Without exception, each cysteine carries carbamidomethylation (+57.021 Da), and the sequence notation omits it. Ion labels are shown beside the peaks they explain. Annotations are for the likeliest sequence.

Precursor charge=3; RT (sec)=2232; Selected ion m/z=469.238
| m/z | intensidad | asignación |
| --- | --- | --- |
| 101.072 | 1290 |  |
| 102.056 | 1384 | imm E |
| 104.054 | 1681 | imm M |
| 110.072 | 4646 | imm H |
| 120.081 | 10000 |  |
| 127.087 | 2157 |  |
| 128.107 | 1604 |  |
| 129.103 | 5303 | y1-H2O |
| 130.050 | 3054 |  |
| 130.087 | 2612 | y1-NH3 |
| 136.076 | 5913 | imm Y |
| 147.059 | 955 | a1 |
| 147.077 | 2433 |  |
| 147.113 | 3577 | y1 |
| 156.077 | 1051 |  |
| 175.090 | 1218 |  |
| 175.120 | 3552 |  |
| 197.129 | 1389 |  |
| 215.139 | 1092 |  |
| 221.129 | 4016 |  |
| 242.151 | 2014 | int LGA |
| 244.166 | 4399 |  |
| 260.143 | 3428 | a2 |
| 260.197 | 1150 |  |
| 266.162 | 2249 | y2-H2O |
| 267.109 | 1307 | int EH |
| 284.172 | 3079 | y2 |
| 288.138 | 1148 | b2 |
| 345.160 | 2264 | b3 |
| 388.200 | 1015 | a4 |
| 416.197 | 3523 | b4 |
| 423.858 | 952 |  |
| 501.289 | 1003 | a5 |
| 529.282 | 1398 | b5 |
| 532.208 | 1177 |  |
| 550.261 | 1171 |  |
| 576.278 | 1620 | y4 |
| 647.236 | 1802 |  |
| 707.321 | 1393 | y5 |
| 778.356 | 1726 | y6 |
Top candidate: [Carbamyl]-MLGALVAMYEHK (99%)
Modifications: carbamylation on the N-terminus
Formula: C62H100N16O17S2
Bond coverage: 9 of 11
From protein: Glucose-6-phosphate isomerase (GPI, P06744)
Location: 486-497
Order not shown by the fragments: M1-L2, Y9-E10

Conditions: The sample is from Homo sapiens. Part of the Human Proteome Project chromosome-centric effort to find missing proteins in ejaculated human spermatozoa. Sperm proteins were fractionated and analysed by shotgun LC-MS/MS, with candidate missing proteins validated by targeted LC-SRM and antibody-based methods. Conditions of this sample: material: ejaculated spermatozoa. The peptide ions were fragmented by HCD.